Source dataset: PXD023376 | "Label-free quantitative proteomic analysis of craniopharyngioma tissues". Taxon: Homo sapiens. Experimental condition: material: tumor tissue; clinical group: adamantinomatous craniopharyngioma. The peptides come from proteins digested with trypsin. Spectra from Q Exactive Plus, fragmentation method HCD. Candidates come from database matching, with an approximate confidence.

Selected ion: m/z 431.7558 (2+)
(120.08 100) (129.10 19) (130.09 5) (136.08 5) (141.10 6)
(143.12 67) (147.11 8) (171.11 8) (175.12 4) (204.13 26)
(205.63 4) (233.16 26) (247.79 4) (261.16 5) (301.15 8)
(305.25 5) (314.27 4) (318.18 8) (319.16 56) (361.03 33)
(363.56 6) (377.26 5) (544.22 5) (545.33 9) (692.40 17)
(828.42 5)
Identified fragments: 147.11 y1 +K, 204.13 y2 +G, 319.16 y3 +D, 545.33 y5 +II, 692.40 y6 +F, 171.11 b2 +GL, 318.18 b3 +F, 129.10 y1-H2O, 130.09 y1-NH3, 301.15 y3-H2O, 143.12 a2, 233.16 internal LF-CO, 261.16 internal LF, 120.08 immonium F
Peptide: GLFIIDGK [very high, 99%]
Modifications: none
Formula: C41H67N9O11
Calculated monoisotopic mass: 861.4960 Da
Intensity explained: 81%
Bond coverage: 5 of 7
Taxon: Homo sapiens
Order not fixed by the main ion series: G1-L2